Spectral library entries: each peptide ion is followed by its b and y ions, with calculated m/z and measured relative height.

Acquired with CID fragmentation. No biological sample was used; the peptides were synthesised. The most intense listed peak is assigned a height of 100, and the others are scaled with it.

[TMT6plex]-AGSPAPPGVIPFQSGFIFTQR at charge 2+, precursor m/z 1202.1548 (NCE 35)
358.229,"3" b2+; 404.225,"1" y3+;
445.261,"14" b3+; 542.314,"2" b4+;
551.294,"4" y4+; 613.351,"41" b5+;
664.378,"4" y5+; 710.403,"2" b6+;
798.930,"2" y14++; 811.446,"4" y6+;
847.457,"2" y15++; 864.478,"6" b8+;
868.468,"6" y7+; 895.983,"26" y16++;
931.502,"2" y17++; 955.500,"11" y8+;
963.546,"30" b9+; 980.028,"2" y18++;
1023.544,"1" y19++; 1052.055,"2" y20++;
1076.630,"45" b10+; 1083.558,"5" y9+;
1173.683,"3" b11+; 1230.627,"3" y10+;
1320.751,"3" b12+; 1327.679,"100" y11+;
1440.763,"22" y12+; 1448.810,"4" b13+;
1535.842,"2" b14+; 1539.832,"4" y13+;
1592.863,"3" b15+; 1596.853,"9" y14+;
1693.906,"12" y15+; 1739.932,"2" b16+;
1790.959,"54" y16+; 1853.016,"3" b17+;
1861.996,"3" y17+; 1959.049,"17" y18+;
2000.084,"1" b18+

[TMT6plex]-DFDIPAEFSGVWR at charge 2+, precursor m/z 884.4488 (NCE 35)
345.197,"9" b1+; 376.198,"1" y6++;
492.266,"5" b2+; 517.288,"1" y4+;
604.320,"2" y5+; 607.292,"100" b3+;
720.377,"28" b4+; 751.389,"17" y6+;
817.429,"2" b5+; 888.466,"1" b6+;
951.468,"3" y8+; 1017.509,"11" b7+;
1048.521,"56" y9+; 1161.605,"60" y10+;
1164.578,"3" b8+; 1251.609,"1" b9+;
1276.632,"5" y11+; 1308.631,"2" b10+;
1407.699,"4" b11+; 1423.700,"7" y12+;
1593.779,"2" b12+

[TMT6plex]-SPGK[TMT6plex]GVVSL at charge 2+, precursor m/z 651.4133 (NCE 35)
317.202,"26" b1+; 318.202,"3" y3+;
414.771,"8" b4++; 443.282,"15" b5++;
471.276,"1" b3+; 492.816,"64" b6++;
493.316,"47" y8++; 542.350,"100" b7++;
585.866,"37" b8++; 828.534,"3" b4+;
831.550,"3" y6+; 888.572,"3" y7+;
984.624,"5" b6+; 985.624,"57" y8+

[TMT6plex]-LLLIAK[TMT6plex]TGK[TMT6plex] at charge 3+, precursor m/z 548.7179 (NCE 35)
343.254,"34" b1+; 376.276,"6" y1+;
433.297,"18" y2+; 446.305,"13" y4++;
456.338,"33" b2+; 481.824,"48" y5++;
534.345,"51" y3+; 538.366,"28" y6++;
555.904,"19" b6++; 569.422,"30" b3+;
594.908,"63" y7++; 606.428,"15" b7++;
634.939,"6" b8++; 651.450,"100" y8++;
682.506,"20" b4+; 753.544,"12" b5+;
891.603,"3" y4+; 962.640,"8" y5+;
1075.724,"3" y6+

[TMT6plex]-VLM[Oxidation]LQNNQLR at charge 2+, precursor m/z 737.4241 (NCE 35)
288.203,"6" y2+; 322.677,"3" y5++;
329.239,"100" b1+; 386.707,"2" y6++;
416.262,"13" y3+; 442.323,"69" b2+;
443.249,"24" y7++; 516.766,"3" y8++;
530.305,"25" y4+; 573.308,"7" y9++;
589.358,"43" b3+; 644.347,"25" y5+;
702.442,"43" b4+; 772.406,"49" y6+;
830.501,"24" b5+; 885.490,"49" y7+;
944.544,"15" b6+; 1032.526,"25" y8+;
1058.587,"9" b7+; 1145.609,"50" y9+;
1186.645,"12" b8+; 1299.729,"22" b9+

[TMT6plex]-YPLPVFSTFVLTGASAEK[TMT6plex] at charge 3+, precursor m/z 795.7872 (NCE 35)
376.276,"58" y1+; 393.234,"5" b1+;
490.286,"2" b2+; 503.293,"3" y8++;
505.318,"100" y2+; 552.827,"5" y9++;
576.355,"48" y3+; 603.370,"18" b3+;
663.387,"52" y4+; 676.885,"6" y11++;
700.423,"6" b4+; 720.401,"8" y12++;
734.425,"29" y5+; 799.492,"6" b5+;
892.494,"13" y7+; 946.560,"11" b6+;
948.538,"3" y16++; 997.064,"8" y17++;
1005.578,"27" y8+; 1033.592,"3" b7+;
1134.640,"3" b8+; 1281.708,"3" b9+;
1380.776,"6" b10+

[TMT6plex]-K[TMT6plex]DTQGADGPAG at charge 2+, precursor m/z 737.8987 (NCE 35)
244.129,"3" y3+; 301.151,"3" y4+;
487.215,"3" y6+; 494.795,"3" b5++;
530.314,"17" b6++; 544.236,"6" y7+;
587.428,"100" b1+; 616.338,"17" b8++;
664.864,"9" b9++; 672.295,"7" y8+;
700.383,"37" b10++; 702.455,"28" b2+;
773.342,"4" y9+; 803.503,"1" b3+;
931.561,"4" b4+; 988.583,"2" b5+;
1059.620,"3" b6+; 1174.647,"4" b7+;
1231.668,"3" b8+

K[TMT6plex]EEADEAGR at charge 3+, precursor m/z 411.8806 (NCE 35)
175.119,"8" y1+; 216.614,"1" y4++;
232.140,"24" y2+; 244.158,"28" b2++;
274.127,"14" y5++; 303.178,"57" y3+;
308.679,"42" b3++; 309.646,"37" y6++;
344.197,"69" b4++; 374.167,"23" y7++;
401.711,"100" b5++; 432.220,"47" y4+;
438.688,"6" y8++; 466.232,"38" b6++;
487.308,"60" b2+; 501.751,"22" b7++;
530.261,"15" b8++; 547.247,"87" y5+;
616.350,"30" b3+; 618.284,"33" y6+;
687.387,"7" b4+; 747.327,"5" y7+;
802.414,"2" b5+

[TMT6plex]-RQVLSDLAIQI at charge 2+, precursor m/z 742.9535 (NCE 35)
260.160,"2" y2+; 373.245,"2" y3+;
386.271,"2" b1+; 464.774,"26" b6++;
521.316,"10" b7++; 556.835,"24" b8++;
557.366,"29" y5+; 613.398,"49" b3+;
677.406,"100" b10++; 726.482,"4" b4+;
813.514,"2" b5+; 928.541,"22" b6+;
1041.625,"4" b7+; 1112.662,"14" b8+;
1225.747,"22" b9+

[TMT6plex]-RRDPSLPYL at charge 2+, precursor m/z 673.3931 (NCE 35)
295.165,"8" y2+; 377.730,"2" b4++;
386.271,"39" b1+; 392.218,"91" y3+;
421.246,"4" b5++; 477.788,"20" b6++;
505.302,"16" y4+; 526.314,"20" b7++;
542.372,"17" b2+; 592.334,"2" y5+;
607.846,"40" b8++; 657.399,"97" b3+;
689.387,"100" y6+; 804.414,"3" y7+;
841.484,"1" b5+; 954.568,"3" b6+;
960.515,"6" y8+

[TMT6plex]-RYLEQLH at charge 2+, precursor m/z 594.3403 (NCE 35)
269.161,"2" y2+; 386.271,"2" b1+;
396.234,"3" b4++; 397.219,"1" y3+;
460.264,"10" b5++; 516.806,"20" b6++;
526.262,"100" y4+; 549.335,"1" b2+;
662.419,"2" b3+; 791.461,"6" b4+;
802.409,"2" y6+; 919.520,"6" b5+;
1032.604,"21" b6+

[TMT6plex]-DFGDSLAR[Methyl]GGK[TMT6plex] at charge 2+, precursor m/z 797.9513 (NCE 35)
345.197,"6" b1+; 376.276,"2" y1+;
466.298,"34" y7++; 490.319,"10" y3+;
492.266,"1" b2+; 523.811,"1" y8++;
549.287,"2" b3+; 552.322,"1" y9++;
553.296,"1" b8++; 610.317,"2" b10++;
625.856,"100" y10++; 660.435,"2" y4+;
664.314,"30" b4+; 731.473,"3" y5+;
751.346,"5" b5+; 844.557,"2" y6+;
864.430,"2" b6+; 931.589,"27" y7+;
935.467,"2" b7+; 1103.637,"2" y9+;
1105.584,"2" b8+; 1219.627,"1" b10+;
1250.705,"6" y10+

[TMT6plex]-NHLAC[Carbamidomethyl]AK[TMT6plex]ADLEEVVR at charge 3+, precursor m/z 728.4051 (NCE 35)
274.187,"2" y2+; 297.682,"2" b3++;
316.174,"4" y5++; 333.200,"4" b4++;
344.213,"18" b1+; 372.716,"4" y6++;
373.256,"16" y3+; 413.216,"5" b5++;
465.748,"2" y8++; 481.272,"33" b2+;
502.298,"31" y4+; 594.356,"25" b3+;
627.363,"36" b7++; 631.341,"11" y5+;
644.377,"18" y9++; 662.882,"31" b8++;
665.393,"100" b4+; 679.896,"20" y10++;
720.395,"60" b9++; 744.425,"82" y6+;
759.911,"15" y11++; 776.937,"20" b10++;
795.430,"53" y12++; 825.424,"7" b5+;
841.458,"49" b11++; 851.972,"22" y13++;
859.452,"13" y7+; 896.461,"9" b6+;
905.980,"84" b12++; 920.501,"45" y14++;
930.489,"13" y8+; 955.514,"45" b13++;
1005.048,"85" b14++

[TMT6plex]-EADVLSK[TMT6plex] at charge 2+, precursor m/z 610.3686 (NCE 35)
359.213,"18" b1+; 376.276,"21" y1+;
430.250,"11" b2+; 431.266,"3" y6++;
463.308,"27" y2+; 545.277,"100" b3+;
576.392,"32" y3+; 644.345,"21" b4+;
675.460,"80" y4+; 757.429,"21" b5+;
790.487,"16" y5+; 844.461,"10" b6+;
861.524,"23" y6+